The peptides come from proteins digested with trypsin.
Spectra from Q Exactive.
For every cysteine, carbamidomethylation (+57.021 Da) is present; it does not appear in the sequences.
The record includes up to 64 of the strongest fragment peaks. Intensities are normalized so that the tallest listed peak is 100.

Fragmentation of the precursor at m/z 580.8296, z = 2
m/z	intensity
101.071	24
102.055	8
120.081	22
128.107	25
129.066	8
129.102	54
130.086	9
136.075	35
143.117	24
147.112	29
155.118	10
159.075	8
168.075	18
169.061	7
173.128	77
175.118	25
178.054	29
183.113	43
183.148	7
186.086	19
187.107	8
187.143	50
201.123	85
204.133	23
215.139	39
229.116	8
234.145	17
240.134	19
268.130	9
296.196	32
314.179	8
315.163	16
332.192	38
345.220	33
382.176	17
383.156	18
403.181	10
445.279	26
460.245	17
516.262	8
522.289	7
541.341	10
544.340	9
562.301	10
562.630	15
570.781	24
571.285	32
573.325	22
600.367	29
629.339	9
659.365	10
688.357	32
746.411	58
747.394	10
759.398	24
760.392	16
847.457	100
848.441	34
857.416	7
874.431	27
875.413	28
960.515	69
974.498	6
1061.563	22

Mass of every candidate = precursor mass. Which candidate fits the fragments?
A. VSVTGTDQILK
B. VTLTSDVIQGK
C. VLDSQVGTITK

The answer is VTLTSDVIQGK, option B. Matched b and y ions per candidate: 3 for A, 10 for B and 2 for C.

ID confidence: secure, 99%
Assignments:
mz,ion
101.07,Imm-Q
129.10,y1-H2O
130.09,y1-NH3
147.11,y1
173.13,a2
183.11,b2-H2O
187.11,y2-NH3
201.12,b2
204.13,y2
296.20,b3-H2O
314.18,y3-H2O
315.16,y3-NH3
332.19,y3
403.18,internal TSDV
445.28,y4
522.29,y10-H2O++
544.34,y5
659.37,y6
746.41,y7
847.46,y8
1061.56,y10